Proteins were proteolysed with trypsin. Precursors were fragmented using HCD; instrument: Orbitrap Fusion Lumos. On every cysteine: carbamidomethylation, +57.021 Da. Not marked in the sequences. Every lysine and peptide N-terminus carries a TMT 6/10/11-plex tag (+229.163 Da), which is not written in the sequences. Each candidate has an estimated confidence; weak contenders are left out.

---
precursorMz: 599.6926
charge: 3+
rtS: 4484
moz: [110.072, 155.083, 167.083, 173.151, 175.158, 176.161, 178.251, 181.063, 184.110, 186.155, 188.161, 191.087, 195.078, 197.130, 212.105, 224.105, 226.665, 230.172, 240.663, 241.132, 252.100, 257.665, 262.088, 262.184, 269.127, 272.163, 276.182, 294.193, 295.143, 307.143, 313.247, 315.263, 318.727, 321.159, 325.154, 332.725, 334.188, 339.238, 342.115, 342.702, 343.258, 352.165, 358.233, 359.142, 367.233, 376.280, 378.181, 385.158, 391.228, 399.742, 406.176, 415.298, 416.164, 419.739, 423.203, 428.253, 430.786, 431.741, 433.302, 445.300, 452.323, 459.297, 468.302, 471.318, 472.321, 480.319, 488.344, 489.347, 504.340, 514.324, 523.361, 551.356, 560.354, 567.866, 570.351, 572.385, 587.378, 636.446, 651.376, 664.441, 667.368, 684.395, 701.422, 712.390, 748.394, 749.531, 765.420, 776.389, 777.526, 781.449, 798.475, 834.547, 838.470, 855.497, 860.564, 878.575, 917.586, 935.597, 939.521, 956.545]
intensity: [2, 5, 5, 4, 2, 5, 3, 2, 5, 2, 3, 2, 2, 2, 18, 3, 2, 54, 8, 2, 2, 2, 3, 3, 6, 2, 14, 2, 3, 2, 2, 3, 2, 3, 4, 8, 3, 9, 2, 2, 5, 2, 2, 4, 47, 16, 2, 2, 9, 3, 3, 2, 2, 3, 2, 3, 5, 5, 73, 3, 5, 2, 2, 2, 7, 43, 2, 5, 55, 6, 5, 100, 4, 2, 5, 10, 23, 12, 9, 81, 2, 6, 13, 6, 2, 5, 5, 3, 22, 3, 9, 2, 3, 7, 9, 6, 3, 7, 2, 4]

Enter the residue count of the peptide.
Number of residues: 13.

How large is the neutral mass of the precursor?
1796.056 Da, i.e. (m/z − 1.00728) × 3.

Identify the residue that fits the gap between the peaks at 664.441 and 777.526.
The interval measures 113.085 and matches leucine or isoleucine (L/I), residue mass 113.084.

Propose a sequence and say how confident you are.
HLALITGPNM[+15.9949]AGK (prob. 99%)

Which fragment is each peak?
y1 376.280 | y2 433.302 | y3 504.340 | y4 651.376 | y5 765.420 | y6++ 431.741 | b1 367.233 | b2 480.319 | b2++ 240.663 | b3 551.356 | b3++ 276.182 | b4 664.441 | b4++ 332.725 | b5 777.526 | b6 878.575 | b7 935.597 | b7++ 468.302 | y4-CH4SO 587.378 | y5-CH4SO 701.422 | y5-NH3 748.394 | y6-CH4SO 798.475 | y6-CH4SO++ 399.742 | y7-CH4SO 855.497 | y8-CH4SO 956.545 | b6-H2O 860.564 | b6-H2O++ 430.786 | b7-H2O 917.586 | b7-H2O++ 459.297 | a1 339.238 | a2 452.323 | a3 523.361 | a4 636.446 | a5 749.531 | int(GP) 155.083 | int(PN-CO) 184.110 | int(PN) 212.105 | int(NM[+15.9949]) 262.088 | int(GPN) 269.127 | int(ITG) 272.163 | int(PNM[+15.9949]) 359.142 | int(GPNM[+15.9949]) 416.164 | immonium H 110.072 | intact tag 230.172

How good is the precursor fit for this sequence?
Calc. m/z 599.6867, error +9.8 ppm.